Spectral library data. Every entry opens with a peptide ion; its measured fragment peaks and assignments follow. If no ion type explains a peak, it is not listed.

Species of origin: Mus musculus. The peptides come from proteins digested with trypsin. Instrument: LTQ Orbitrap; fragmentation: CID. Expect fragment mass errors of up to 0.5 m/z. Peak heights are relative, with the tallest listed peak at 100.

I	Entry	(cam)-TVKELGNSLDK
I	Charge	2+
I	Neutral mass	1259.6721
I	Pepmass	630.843
#m/z intensidad asignación
1115.53 14 b_10 isotope
1114.49 23 b_10
1004.48 57 y_9 isotope
1003.50 100 y_9
986.47 11 y_9-17
876.40 39 y_8 isotope
875.36 60 y_8
857.37 22 y_8-18
746.29 34 y_7
621.59 37 precursor-18^2
576.24 7 y_5
551.81 21 y_10^2
502.11 29 y_9^2
498.24 23 b_4-17
462.22 9 y_4
386.26 10 b_3
375.20 11 y_3
262.11 13 y_2
258.14 24 b_2
230.14 53 a_2
Probability: 85%